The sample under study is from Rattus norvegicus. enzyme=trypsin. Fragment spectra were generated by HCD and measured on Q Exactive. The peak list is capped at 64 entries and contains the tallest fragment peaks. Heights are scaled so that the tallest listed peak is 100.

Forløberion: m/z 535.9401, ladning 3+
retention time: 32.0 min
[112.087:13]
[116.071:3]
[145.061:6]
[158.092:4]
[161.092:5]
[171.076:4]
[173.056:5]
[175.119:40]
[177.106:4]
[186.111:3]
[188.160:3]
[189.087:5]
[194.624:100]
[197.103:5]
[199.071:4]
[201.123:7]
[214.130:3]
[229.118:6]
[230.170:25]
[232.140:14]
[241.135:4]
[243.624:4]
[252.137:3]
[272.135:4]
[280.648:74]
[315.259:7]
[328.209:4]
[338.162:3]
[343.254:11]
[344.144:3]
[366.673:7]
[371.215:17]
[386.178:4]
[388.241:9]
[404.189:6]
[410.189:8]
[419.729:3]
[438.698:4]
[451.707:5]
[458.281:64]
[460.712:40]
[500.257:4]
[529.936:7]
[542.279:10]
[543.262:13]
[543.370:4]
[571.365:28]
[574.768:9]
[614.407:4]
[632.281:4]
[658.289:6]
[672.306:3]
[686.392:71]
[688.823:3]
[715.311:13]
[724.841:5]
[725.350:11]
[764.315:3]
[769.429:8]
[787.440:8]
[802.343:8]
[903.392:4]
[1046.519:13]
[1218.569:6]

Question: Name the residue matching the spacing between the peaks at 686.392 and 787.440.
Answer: For a gap of 101.048, the match is threonine (T), with residue mass 101.048.

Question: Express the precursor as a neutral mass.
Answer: M = (m/z − 1.00728) × 3 = 1604.798 Da.

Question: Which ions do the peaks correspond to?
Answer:
175.119  y1
388.241  y3
194.624  y3 2+
252.137  y4 2+
280.648  y5 2+
338.162  y6 2+
366.673  y7 2+
410.189  y8 2+
460.712  y9 2+
574.768  y11 2+
632.281  y12 2+
343.254  b1
458.281  b2
571.365  b3
686.392  b4
787.440  b5
1046.519  b8
1218.569  b10
158.092  y1-NH3
371.215  y3-NH3
186.111  y3-NH3 2+
243.624  y4-NH3 2+
542.279  y5-H2O
543.262  y5-NH3
272.135  y5-NH3 2+
658.289  y6-NH3
715.311  y7-NH3
802.343  y8-NH3
903.392  y9-NH3
451.707  y9-H2O 2+
769.429  b5-H2O
315.259  a1
543.370  a3
529.936  parent-H2O 3+
145.061  int. SG
161.092  int. TS-CO
171.076  int. TS-H2O
173.056  int. GD
189.087  int. TS
201.123  int. DL-CO
214.130  int. GR
229.118  int. DL
344.144  int. DLD
386.178  int. GDGR
112.087  immonium R-NH3
230.170  tag ion

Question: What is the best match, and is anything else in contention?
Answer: [TMT6plex]-LDLDTSGDGDGRR, 0.99

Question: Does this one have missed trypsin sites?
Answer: 1, namely after R12.

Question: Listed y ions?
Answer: y1, y3, y4, y5, y6, y7, y8, y9, y11 and y12.

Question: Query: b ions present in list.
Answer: b1, b2, b3, b4, b5, b8 and b10.